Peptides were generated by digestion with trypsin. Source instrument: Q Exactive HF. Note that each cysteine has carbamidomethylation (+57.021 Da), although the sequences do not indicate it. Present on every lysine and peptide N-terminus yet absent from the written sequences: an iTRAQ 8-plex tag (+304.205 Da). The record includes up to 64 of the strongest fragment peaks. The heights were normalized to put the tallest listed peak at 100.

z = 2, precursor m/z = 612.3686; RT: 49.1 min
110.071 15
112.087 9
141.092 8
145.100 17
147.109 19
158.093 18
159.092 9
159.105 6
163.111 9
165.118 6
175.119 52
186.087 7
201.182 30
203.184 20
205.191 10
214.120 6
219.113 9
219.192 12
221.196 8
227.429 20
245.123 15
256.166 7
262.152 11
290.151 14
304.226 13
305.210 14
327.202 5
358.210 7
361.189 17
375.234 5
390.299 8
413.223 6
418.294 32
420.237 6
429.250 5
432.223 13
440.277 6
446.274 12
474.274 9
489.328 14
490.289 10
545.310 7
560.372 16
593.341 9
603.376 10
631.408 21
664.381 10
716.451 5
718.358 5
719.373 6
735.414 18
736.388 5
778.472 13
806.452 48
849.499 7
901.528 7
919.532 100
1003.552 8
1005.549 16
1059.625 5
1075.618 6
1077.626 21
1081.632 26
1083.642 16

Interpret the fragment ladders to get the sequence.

The precursor has m/z 612.3686 and charge 2+, which gives a neutral mass of 1222.723 Da.

Here is the y series, read from the C-terminus and starting from water plus a proton (19.018):
y1 175.119: +156.101 = R
y2 262.152: +87.033 = S
y3 375.234: +113.082 = L/I
y4 446.274: +71.040 = A
y5 593.341: +147.067 = F
y6 664.381: +71.040 = A
y7 735.414: +71.033 = A
y8 806.452: +71.038 = A
From the last y ion up to MH+: 417.28 = L/I with the terminal +304.21

With a proton (1.007) as the starting point, the b ladder from the N-terminus reads:
b1 418.294: +417.287 = L/I with the terminal +304.21
b2 489.328: +71.034 = A
b3 560.372: +71.044 = A
b4 631.408: +71.036 = A
b5 778.472: +147.064 = F
b6 849.499: +71.027 = A
From the end of the b ladder to the whole peptide (MH+, less water): 356.22 = a gap, not read here

Match = LAAAFAISR, mass (calc.) = 1222.734 Da. The masses do not tell L from I, so that choice is not read from the ladders.

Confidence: 0.99
Peaks accounted for:
ion	m/z
y1	175.119
y2	262.152
y3	375.234
y4	446.274
y5	593.341
y6	664.381
y7	735.414
y8	806.452
b1	418.294
b2	489.328
b3	560.372
b4	631.408
b5	778.472
b6	849.499
y1-NH3	158.093
y2-NH3	245.123
y3-NH3	358.210
y4-NH3	429.250
a1	390.299
precursor-H2O²⁺	603.376
AAA internal	214.120
AAF internal	290.151
AAAF internal	361.189
R-NH3 immonium	112.087
intact tag	305.210